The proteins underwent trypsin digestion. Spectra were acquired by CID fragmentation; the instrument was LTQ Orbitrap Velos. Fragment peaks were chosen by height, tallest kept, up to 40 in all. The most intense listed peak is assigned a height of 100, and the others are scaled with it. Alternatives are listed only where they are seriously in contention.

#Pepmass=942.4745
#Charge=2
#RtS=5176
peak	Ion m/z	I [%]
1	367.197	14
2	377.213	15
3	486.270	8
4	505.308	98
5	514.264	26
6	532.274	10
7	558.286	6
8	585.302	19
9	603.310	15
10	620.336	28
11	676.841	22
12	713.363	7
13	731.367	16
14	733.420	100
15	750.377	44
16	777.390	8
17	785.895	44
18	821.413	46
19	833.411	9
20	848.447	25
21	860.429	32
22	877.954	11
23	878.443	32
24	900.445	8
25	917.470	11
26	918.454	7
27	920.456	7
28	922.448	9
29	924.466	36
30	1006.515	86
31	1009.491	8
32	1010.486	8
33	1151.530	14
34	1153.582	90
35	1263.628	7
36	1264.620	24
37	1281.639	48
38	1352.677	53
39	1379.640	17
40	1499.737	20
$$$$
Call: ELAAFAQFASDLDKTTR
Reliability: very strong, 99%
Precursor mass error: -4.3 ppm
Matched intensity: 91%
Observed mass: 1882.934 Da
Stretches of unproven order: A9-S10, T15-R17
Annotation:
| m/z | ion |
|---|---|
| 367.197 | b4-H2O |
| 377.213 | y3 |
| 505.308 | y4 |
| 514.264 | b5-H2O |
| 532.274 | b5 |
| 585.302 | b6-H2O |
| 603.310 | b6 |
| 620.336 | y5 |
| 676.841 | y12++ |
| 713.363 | b7-H2O |
| 731.367 | b7 |
| 733.420 | y6 |
| 750.377 | y13++ |
| 777.390 | y14-NH3++ |
| 785.895 | y14++ |
| 821.413 | y15++ |
| 848.447 | y7 |
| 860.429 | b8-H2O |
| 877.954 | y16++ |
| 878.443 | b8 |
| 917.470 | y8-H2O |
| 918.454 | y8-NH3 |
| 1006.515 | y9 |
| 1151.530 | b11 |
| 1153.582 | y10 |
| 1263.628 | y11-H2O |
| 1264.620 | b12 |
| 1281.639 | y11 |
| 1352.677 | y12 |
| 1379.640 | b13 |
| 1499.737 | y13 |